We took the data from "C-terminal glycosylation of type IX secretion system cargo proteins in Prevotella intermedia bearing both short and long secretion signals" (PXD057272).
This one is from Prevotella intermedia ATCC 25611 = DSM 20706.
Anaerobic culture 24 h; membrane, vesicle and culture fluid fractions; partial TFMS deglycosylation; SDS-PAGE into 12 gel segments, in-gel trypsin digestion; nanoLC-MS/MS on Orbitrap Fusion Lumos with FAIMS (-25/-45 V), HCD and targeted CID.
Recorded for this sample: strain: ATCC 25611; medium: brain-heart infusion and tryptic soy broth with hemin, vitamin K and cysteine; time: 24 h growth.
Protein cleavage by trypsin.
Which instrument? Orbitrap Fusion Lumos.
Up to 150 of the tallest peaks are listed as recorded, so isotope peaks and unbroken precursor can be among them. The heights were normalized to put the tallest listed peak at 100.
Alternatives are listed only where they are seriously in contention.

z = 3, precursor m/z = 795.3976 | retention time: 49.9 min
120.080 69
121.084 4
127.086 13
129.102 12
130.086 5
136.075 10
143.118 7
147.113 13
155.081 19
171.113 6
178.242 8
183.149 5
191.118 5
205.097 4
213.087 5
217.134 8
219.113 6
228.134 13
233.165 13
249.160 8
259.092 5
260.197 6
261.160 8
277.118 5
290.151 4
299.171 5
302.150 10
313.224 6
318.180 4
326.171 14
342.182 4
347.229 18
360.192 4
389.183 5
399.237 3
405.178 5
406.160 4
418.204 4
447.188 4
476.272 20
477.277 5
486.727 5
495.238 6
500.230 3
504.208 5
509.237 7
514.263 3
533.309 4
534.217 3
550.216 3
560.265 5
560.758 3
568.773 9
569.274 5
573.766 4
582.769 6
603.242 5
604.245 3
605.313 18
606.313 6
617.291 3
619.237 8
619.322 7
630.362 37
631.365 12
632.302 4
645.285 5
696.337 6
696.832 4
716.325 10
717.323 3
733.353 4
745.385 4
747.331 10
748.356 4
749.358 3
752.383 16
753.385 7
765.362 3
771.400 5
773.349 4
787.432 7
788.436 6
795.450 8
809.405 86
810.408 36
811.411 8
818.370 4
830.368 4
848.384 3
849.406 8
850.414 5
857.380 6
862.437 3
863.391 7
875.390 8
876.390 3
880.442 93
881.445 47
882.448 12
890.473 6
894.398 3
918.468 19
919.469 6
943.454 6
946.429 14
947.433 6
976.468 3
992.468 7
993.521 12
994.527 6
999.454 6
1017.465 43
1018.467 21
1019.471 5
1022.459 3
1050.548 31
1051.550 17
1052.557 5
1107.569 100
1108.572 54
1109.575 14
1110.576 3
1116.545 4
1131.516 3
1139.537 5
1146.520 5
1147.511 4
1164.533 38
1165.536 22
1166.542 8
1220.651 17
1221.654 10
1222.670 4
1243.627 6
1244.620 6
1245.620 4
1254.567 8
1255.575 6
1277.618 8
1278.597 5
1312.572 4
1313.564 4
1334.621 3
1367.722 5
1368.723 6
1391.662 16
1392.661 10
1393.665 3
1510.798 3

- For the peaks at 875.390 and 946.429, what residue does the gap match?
  The gap comes to 71.039. The residue that fits is alanine (A), residue mass 71.037.

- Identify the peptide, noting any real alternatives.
  GPFSDDKQAAFLGGIAGFEESIK, 0.99

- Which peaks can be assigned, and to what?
  1107.57 y11, 880.44 y8, 809.41 y7, 120.08 imm. F, 1108.57 y11 isotope, 881.45 y8 isotope, 1017.47 b10, 1164.53 b11, 810.41 y7 isotope, 1050.55 y10, 1165.54 b11 isotope, 1018.47 b10 isotope, 476.27 y4, 155.08 b2, 347.23 y3, 605.31 y5, 1051.55 y10 isotope, 1220.65 y12, 752.38 y6, 1391.66 b14, 1109.58 y11 2nd isotope, 946.43 b9, 228.13 internal LGG, 147.11 y1, 127.09 a2, 233.17 internal FL-CO, 993.52 y9, 129.10 y1-H2O, 882.45 y8 2nd isotope, 747.33 b7, 1221.65 y12 isotope, 1392.66 b14 isotope, 302.15 b3, 875.39 b8, 1166.54 b11 2nd isotope, 619.24 b6, 1277.62 b12, 811.41 y7 2nd isotope, 261.16 internal FL, 753.39 y6 isotope, 509.24 b10^2, 143.12 internal LG-CO, 582.77 b11^2, 857.38 b8-H2O, 219.11 internal AF, 999.45 b10-H2O, 696.34 b14^2, 994.53 y9 isotope, 260.20 y2, 947.43 b9 isotope, 1368.72 y13 isotope, 606.31 y5 isotope, 171.11 internal LG, 277.12 internal FE, 1367.72 y13, 389.18 b4, 504.21 b5, 130.09 y1-NH3, 259.09 internal EE, 191.12 internal AF-CO, 1146.52 b11-H2O, 477.28 y4 isotope, 299.17 internal GGIA, 1019.47 b10 2nd isotope, 405.18 internal AGFE, 1052.56 y10 2nd isotope, 290.15 internal AAF, 121.08 imm. F isotope, 318.18 internal FLG, 406.16 internal FEE, 205.10 internal GF, 696.83 b14^2 isotope, 447.19 internal PFSD, 573.77 b11-H2O^2, 876.39 b8 isotope, 1393.67 b14 2nd isotope, 399.24 internal KQAA, 862.44 y8-H2O, 500.23 b10-H2O^2, 1110.58 y11 3rd isotope
Probable co-eluting peptide: YLDDNDGKYDLIVLDPPAFAK (3+, m/z 794.73): 533.31 y5, 630.36 y6, 745.39 y7, 1312.57 b11